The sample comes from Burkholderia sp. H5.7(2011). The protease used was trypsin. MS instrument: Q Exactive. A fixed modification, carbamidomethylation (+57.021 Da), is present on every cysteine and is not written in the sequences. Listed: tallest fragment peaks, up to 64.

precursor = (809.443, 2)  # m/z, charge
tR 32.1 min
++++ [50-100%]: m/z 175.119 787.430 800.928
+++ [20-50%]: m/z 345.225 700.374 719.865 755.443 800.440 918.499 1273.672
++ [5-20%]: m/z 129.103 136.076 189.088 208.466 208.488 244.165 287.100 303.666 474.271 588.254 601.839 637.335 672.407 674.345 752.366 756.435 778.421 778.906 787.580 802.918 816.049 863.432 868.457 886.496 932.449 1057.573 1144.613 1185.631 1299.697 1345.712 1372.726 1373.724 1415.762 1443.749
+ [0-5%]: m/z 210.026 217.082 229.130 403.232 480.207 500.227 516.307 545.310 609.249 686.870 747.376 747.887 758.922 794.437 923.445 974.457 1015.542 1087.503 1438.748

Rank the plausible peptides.
1. TSINQRYPLAEVAR (prob. 99%)

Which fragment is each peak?
800.928: precursor-NH3²⁺
175.119: y1
800.440: precursor-H2O²⁺
755.443: y7
918.499: y8
1273.672: b11
345.225: y3
700.374: b6
1057.573: y9-NH3
1443.749: b13
637.335: b11²⁺
1185.631: y10-NH3
1415.762: a13
863.432: b7
1144.613: b10
1373.724: b12 M+1
1299.697: y11-NH3
136.076: immonium Y
1372.726: b12
189.088: b2
474.271: y4
601.839: y10²⁺
545.310: y5
758.922: y13²⁺
686.870: b12²⁺
229.130: y2-NH3

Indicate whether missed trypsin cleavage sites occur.
Yes; the enzyme missed 1, after R6.